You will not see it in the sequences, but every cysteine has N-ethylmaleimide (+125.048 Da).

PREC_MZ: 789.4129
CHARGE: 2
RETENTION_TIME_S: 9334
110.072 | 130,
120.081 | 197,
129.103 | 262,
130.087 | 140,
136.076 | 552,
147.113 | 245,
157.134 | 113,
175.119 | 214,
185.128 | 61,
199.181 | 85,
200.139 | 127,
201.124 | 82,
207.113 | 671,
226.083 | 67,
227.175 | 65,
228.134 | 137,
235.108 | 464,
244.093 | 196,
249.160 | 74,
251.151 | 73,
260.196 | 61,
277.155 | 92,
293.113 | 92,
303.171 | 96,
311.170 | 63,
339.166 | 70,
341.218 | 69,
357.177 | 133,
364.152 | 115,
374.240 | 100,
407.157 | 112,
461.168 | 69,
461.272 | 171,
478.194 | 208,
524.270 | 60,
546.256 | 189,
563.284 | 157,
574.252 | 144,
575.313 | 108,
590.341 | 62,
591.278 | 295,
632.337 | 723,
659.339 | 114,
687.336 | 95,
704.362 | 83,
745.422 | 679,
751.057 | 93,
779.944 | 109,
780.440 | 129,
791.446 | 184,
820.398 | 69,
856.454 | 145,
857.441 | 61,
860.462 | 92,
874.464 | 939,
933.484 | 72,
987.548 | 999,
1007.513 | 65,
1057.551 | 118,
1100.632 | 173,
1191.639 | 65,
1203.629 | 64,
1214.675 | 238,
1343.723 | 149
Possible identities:
1. AYENLLELGNSNIK - 0.99
Modifications: none; Molecular formula: C69H112N18O24; Calculated mass: 1576.8097 Da; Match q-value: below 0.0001; Protein's organism: Drosophila melanogaster
Matched peaks:
y1: 147.113
y2: 260.196
y3: 374.240
y4: 461.272
y5: 575.313
y6: 632.337
y7: 745.422
y8: 874.464
y9: 987.548
y10: 1100.632
y11: 1214.675
y12: 1343.723
b2: 235.108
b3: 364.152
b4: 478.194
b5: 591.278
b6: 704.362
y1-H2O: 129.103
y1-NH3: 130.087
y8-H2O: 856.454
y8-NH3: 857.441
b4-NH3: 461.168
b5-NH3: 574.252
b6-NH3: 687.336
a2: 207.113
a5: 563.284
internal LL-CO: 199.181
internal NL-CO: 200.139
internal EN-H2O: 226.083
internal LL: 227.175
internal NL: 228.134
internal EN: 244.093
internal YE: 293.113
internal ENL-H2O: 339.166
internal NLL: 341.218
internal ENL: 357.177
internal YEN: 407.157
Y immonium: 136.076

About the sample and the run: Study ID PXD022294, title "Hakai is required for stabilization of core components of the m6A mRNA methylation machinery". Biological source: Drosophila melanogaster. Recorded for this sample: strain: S2R+; material: cells; genotype: control knockdown (lacZ dsRNA). Peptides were generated by digestion with trypsin. Measured on Q Exactive Plus (HCD).